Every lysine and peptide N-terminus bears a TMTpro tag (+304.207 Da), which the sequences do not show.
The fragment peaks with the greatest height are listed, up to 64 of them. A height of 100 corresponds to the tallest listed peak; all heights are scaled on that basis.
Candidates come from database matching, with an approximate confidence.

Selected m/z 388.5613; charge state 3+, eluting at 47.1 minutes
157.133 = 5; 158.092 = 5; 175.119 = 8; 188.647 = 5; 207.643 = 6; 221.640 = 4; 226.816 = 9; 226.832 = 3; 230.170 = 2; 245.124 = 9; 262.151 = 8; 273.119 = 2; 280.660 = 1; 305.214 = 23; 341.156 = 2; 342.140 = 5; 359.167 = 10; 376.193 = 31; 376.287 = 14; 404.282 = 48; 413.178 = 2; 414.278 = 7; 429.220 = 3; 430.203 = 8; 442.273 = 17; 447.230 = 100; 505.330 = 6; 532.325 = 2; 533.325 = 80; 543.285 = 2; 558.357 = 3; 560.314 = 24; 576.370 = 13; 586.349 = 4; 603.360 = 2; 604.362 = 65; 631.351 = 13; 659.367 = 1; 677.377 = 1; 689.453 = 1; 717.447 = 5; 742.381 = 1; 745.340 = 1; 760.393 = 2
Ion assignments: 175.119 is y1, 262.151 is y2, 376.193 is y3, 447.230 is y4, 560.314 is y5, 280.660 is y5^2, 631.351 is y6, 760.393 is y7, 404.282 is b1, 533.325 is b2, 604.362 is b3, 717.447 is b4, 158.092 is y1-17, 245.124 is y2-17, 359.167 is y3-17, 429.220 is y4-18, 430.203 is y4-17, 543.285 is y5-17, 742.381 is y7-18, 586.349 is b3-18, 376.287 is a1, 505.330 is a2, 576.370 is a3, 689.453 is a4, 273.119 is internal ANS, 305.214 is intact tag
Ranked matches:
  VEALANSR | 99%
Mods: only the fixed ones | Molecular formula: C43[13C]7H87N13[15N]2O16 | Calculated mass: 1162.6631 Da | Share of listed intensity explained: 86% | Source protein: Major outer membrane protein (Bd0427, Q6MQN4)

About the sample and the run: The material is from Bdellovibrio bacteriovorus HD100. The sample was digested using trypsin. Acquired on Orbitrap Fusion Lumos.